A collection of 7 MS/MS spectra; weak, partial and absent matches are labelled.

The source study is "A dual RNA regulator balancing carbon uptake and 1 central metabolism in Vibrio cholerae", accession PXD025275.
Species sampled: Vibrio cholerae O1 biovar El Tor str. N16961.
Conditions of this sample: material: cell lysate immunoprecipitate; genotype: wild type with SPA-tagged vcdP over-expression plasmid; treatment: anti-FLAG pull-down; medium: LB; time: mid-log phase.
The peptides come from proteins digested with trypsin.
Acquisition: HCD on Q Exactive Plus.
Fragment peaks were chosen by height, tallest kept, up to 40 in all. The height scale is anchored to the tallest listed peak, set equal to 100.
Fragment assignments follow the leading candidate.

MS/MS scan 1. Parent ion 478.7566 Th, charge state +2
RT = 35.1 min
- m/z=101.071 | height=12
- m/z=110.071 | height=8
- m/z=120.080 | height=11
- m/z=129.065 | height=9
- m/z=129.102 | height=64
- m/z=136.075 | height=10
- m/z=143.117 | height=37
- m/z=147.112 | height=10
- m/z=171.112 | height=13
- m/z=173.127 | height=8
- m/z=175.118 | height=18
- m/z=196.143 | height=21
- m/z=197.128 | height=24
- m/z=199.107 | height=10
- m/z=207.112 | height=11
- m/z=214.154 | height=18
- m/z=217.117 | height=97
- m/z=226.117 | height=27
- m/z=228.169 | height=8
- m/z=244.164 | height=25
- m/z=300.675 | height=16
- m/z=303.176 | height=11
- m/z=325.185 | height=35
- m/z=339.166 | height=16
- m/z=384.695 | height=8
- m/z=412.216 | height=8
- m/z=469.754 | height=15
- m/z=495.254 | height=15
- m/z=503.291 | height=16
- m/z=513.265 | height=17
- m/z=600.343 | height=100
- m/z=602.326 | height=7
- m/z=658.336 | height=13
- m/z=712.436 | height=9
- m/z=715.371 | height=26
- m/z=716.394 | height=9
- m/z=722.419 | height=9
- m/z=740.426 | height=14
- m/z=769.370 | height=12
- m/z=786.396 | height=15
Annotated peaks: 101.071 Imm-Q; 129.102 y_1-H2O; 143.117 a_2; 147.112 y_1; 171.112 b_2; 244.164 y_2; 384.695 y_7-H2O^2; 658.336 y_6; 769.370 y_7-NH3; 786.396 y_7
Likeliest peptide: AVQAN[Deamidated]DLPK [moderate]

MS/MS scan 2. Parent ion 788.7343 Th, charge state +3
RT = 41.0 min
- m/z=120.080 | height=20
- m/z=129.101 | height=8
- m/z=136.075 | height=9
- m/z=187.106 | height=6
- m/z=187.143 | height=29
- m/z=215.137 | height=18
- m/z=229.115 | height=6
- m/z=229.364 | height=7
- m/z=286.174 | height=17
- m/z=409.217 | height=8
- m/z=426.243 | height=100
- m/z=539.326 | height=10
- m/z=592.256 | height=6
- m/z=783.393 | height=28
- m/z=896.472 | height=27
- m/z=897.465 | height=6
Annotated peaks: 136.075 Imm-Y; 187.106 internal SV; 187.143 a_2; 215.137 b_2; 229.115 internal DL; 286.174 b_3; 409.217 y_4-NH3; 426.243 y_4; 539.326 y_5; 783.393 y_7; 896.472 y_8
Likeliest peptide: TLAMTAYADLETSVIDELPPGR picked at isotope +1 [strong]
Chemical formula: C103H167N25O36S; Backbone bonds with an ion: 6 of 21; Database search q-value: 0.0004; From protein: ATP-dependent DNA helicase RecG (VC_2711, Q9KNM1); Location: 433-454; Stretches of unproven order: T1-L2, M4-V14, D16-E17, P19-R22

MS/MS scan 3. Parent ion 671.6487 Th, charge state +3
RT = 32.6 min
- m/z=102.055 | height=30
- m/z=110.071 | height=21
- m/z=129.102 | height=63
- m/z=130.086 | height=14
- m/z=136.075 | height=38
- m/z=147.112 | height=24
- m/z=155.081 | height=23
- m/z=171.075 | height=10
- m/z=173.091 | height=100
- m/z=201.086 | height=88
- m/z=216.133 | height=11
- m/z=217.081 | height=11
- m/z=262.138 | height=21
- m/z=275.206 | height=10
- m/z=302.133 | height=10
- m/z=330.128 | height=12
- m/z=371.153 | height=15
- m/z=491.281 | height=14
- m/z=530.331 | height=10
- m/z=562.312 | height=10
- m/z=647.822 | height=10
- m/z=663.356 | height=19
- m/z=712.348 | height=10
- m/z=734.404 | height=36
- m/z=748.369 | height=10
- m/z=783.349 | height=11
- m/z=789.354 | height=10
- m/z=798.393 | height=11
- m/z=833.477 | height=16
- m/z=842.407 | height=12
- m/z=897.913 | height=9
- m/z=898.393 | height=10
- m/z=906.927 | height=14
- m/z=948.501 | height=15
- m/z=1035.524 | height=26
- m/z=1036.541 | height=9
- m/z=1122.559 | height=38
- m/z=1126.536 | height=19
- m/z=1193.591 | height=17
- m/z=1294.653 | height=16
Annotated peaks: 102.055 Imm-E; 129.102 y_1-H2O; 130.086 y_1-NH3; 147.112 y_1; 173.091 a_2; 201.086 b_2; 217.081 internal ES; 275.206 y_2; 302.133 a_3; 330.128 b_3; 491.281 y_4; 562.312 y_5; 647.822 y_13^2; 663.356 y_6; 712.348 y_14^2; 734.404 y_7; 798.393 y_16^2; 833.477 y_8; 897.913 y_18-NH3^2; 948.501 y_9; 1035.524 y_10; 1122.559 y_11; 1193.591 y_12; 1294.653 y_13
Likeliest peptide: AEESTAETASSDVATASEKK picked at isotope +1 [very strong]
Chemical formula: C80H134N22O38; Backbone bonds with an ion: 16 of 19; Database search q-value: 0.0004; From protein: ATP-dependent zinc metalloprotease FtsH (ftsH, Q9KU86); Location: 629-648; Stretches of unproven order: A1-E2, T5-A6, S17-E18

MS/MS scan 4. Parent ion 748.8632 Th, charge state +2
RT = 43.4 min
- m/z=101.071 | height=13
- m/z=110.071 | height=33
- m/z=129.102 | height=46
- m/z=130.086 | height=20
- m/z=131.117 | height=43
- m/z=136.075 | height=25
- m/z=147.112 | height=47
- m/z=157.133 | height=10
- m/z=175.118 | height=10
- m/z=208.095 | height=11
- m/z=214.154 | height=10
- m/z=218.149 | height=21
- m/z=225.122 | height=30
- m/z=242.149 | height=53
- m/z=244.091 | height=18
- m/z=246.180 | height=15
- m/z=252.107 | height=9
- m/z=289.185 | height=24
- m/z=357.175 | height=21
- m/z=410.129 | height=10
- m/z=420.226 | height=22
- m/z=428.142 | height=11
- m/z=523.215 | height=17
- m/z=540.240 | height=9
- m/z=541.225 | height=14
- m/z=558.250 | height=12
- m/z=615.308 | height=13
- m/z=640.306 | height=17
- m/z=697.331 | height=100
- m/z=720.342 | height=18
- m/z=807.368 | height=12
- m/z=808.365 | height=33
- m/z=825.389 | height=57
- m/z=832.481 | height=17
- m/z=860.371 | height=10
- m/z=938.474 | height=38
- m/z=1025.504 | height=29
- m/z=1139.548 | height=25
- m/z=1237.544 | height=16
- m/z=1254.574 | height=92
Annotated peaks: 101.071 Imm-Q; 129.102 y_1-H2O; 130.086 y_1-NH3; 136.075 Imm-Y; 147.112 y_1; 214.154 a_2; 218.149 y_2; 225.122 b_2-NH3; 242.149 b_2; 244.091 internal QD; 289.185 y_3; 357.175 b_3; 420.226 y_4; 540.240 b_5-H2O; 541.225 b_5-NH3; 558.250 b_5; 640.306 y_6; 697.331 y_7; 808.365 y_8-NH3; 825.389 y_8; 938.474 y_9; 1025.504 y_10; 1139.548 y_11; 1237.544 y_12-NH3; 1254.574 y_12
Likeliest peptide: IQDNSLQGGYMAAK picked at isotope +1 [very strong]
Chemical formula: C63H102N18O22S; Backbone bonds with an ion: 11 of 13; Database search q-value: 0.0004; From protein: Ribose operon repressor (VC_A0132, Q9KN33); Location: 157-170; Stretches of unproven order: I1-Q2, G9-Y10

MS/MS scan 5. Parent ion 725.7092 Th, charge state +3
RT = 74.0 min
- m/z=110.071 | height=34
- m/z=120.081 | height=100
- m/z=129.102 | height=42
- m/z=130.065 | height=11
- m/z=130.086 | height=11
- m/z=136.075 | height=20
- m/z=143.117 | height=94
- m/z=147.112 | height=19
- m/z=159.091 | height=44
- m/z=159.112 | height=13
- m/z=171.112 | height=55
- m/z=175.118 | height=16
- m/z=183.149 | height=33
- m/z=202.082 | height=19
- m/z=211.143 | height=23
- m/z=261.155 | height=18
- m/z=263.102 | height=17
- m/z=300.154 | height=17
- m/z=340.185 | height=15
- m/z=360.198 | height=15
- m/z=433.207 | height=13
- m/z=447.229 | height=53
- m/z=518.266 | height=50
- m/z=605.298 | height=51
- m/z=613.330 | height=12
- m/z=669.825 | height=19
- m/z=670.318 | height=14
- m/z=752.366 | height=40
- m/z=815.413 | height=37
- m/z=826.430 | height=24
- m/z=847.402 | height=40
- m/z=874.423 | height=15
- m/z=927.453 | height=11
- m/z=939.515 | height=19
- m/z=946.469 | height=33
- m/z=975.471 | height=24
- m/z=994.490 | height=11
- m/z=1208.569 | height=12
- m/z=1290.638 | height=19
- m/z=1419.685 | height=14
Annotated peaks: 110.071 Imm-H; 120.081 Imm-F; 129.102 y_1-H2O; 130.086 y_1-NH3; 136.075 Imm-Y; 143.117 a_2; 147.112 y_1; 171.112 b_2; 183.149 internal LP-CO; 211.143 internal LP; 263.102 internal FD; 300.154 internal IEG; 340.185 internal PIE; 433.207 b_4; 447.229 y_3; 815.413 y_15^2; 847.402 y_7; 946.469 y_8; 994.490 y_18-NH3^2; 1290.638 y_12; 1419.685 y_13
Likeliest peptide: AVFDLPIEGSSIVGNTQYHK [strong]
Chemical formula: C98H151N25O31; Backbone bonds with an ion: 9 of 19; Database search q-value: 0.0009; From protein: Uncharacterized protein (VC_A0058, Q9KNA7); Location: 21-40; Specificity: one end was not made by the enzyme; Stretches of unproven order: A1-V2, F3-D4, P6-I7, G9-I12, G14-Q17, Y18-H19

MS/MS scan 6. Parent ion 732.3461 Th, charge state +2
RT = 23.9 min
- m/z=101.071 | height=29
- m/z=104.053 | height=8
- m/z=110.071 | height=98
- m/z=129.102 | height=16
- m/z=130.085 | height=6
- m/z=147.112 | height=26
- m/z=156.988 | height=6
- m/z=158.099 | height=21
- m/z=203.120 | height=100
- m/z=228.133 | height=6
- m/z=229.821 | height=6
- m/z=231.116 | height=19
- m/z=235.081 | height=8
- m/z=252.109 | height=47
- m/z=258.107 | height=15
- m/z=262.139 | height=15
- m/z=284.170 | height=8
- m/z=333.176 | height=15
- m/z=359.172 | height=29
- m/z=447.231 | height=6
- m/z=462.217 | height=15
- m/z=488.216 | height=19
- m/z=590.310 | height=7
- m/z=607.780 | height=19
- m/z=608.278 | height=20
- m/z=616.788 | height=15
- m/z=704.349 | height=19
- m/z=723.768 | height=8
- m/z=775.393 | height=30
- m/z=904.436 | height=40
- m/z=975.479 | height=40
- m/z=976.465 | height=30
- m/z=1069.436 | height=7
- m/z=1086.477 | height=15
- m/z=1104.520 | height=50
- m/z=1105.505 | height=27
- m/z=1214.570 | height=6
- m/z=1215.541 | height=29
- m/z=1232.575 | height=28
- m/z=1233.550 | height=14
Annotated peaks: 101.071 Imm-Q; 104.053 Imm-M; 129.102 y_1-H2O; 130.085 y_1-NH3; 147.112 y_1; 203.120 a_2; 228.133 internal VQ; 231.116 b_2; 258.107 internal QE; 262.139 y_2; 333.176 y_3; 359.172 b_3; 462.217 y_4; 488.216 b_4; 590.310 y_5; 607.780 y_11-H2O^2; 608.278 y_11-NH3^2; 616.788 y_11^2; 704.349 y_6; 775.393 y_7; 904.436 y_8; 975.479 y_9; 1104.520 y_10; 1214.570 y_11-H2O; 1215.541 y_11-NH3; 1232.575 y_11
Likeliest peptide: MVQEAEANKEADK picked at isotope +1 [very strong]
Chemical formula: C59H99N17O24S; Backbone bonds with an ion: 11 of 12; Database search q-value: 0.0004; From protein: Chaperone protein DnaK (dnaK, O34241); Location: 514-526; Stretches of unproven order: M1-V2

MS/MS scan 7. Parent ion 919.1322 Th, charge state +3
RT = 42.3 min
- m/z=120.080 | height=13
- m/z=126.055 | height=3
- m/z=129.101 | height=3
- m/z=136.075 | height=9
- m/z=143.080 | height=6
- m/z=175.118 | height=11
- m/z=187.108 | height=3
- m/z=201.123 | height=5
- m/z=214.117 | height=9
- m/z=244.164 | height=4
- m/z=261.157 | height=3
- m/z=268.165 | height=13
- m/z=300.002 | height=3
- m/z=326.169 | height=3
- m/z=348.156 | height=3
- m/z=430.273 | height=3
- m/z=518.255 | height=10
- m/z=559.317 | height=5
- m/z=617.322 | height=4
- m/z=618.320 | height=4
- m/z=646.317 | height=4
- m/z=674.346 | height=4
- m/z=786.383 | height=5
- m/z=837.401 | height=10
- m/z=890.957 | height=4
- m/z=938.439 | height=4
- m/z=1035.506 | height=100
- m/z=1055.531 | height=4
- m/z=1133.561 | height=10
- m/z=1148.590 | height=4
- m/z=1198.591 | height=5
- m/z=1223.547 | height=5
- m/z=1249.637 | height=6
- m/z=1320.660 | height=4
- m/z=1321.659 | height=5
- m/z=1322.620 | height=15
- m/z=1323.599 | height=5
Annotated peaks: 120.080 Imm-F; 136.075 Imm-Y; 143.080 b_2; 175.118 y_1; 214.117 b_3; 348.156 internal AFE; 430.273 y_4; 518.255 y_9^2; 559.317 y_5; 618.320 a_7; 646.317 b_7; 674.346 y_6; 837.401 y_7; 890.957 y_16^2; 1035.506 y_9; 1055.531 y_19^2; 1133.561 y_21^2; 1148.590 y_10; 1223.547 b_12; 1249.637 y_11; 1320.660 y_12; 1321.659 y_12 iso1; 1322.620 b_13
Likeliest peptide: AAAFEGVLTDPEVLATLPTYDEAIAR, carrying a sodium ion in place of a proton (+21.982 Da) at an undetermined site [strong]
From protein: Large ribosomal subunit protein uL10 (rplJ, Q9KV32); Location: 110-135